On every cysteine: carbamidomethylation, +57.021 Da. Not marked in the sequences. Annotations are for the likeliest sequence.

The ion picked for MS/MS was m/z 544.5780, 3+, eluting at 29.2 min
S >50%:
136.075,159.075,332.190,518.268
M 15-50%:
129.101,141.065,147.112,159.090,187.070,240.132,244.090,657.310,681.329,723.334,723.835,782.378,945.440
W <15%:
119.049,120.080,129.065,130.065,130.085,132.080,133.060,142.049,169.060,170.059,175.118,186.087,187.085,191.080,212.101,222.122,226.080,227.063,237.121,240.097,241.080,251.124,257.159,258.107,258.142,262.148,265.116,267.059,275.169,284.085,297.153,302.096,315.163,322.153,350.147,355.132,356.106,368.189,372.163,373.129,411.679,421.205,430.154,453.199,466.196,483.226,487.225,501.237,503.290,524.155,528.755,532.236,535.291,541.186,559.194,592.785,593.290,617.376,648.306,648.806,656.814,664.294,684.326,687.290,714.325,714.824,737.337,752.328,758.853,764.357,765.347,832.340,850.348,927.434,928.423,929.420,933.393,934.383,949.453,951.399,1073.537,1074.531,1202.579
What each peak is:
129.10	y1-H2O
130.09	y1-NH3
136.08	Imm-Y
147.11	y1
159.08	a2
159.09	Imm-W
169.06	b2-H2O
186.09	int(GQ)
187.07	b2
237.12	int(YT-CO)
240.10	int(QE-H2O)
244.09	int(DQ)
251.12	y4-NH3^2
257.16	y2-H2O
258.11	int(QE)
258.14	y2-NH3
265.12	int(YT)
275.17	y2
284.09	b3-H2O
302.10	b3
315.16	y3-NH3
322.15	int(YW-CO)
332.19	y3
350.15	int(YW)
372.16	int(WGQ)
421.21	int(EKY)
430.15	b4
501.24	y4-NH3
518.27	y4
528.76	y8-NH3^2
541.19	b5-H2O
559.19	b5
592.79	y9-H2O^2
593.29	y9-H2O^2 iso1
656.81	y10-H2O^2
657.31	y10-NH3^2
681.33	y5
687.29	b6
714.33	y11-H2O^2
714.82	y11-NH3^2
723.33	y11^2
723.84	y11^2 iso1
758.85	y12^2
765.35	y6-NH3
782.38	y6
832.34	b7-H2O
850.35	b7
927.43	y7-H2O
933.39	b8-H2O
945.44	y7
951.40	b8
1073.54	y8
1074.53	y8 iso1
1202.58	y9
Possible sequences:
1. DADQEKYTYWGQK, probability 0.99
Formula: C73H102N18O25; Backbone bonds with an ion: 12 of 12; Neutral mass: 1630.712 Da; Order not fixed by the main ion series: none

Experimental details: Organism: Homo sapiens. These are HCD spectra.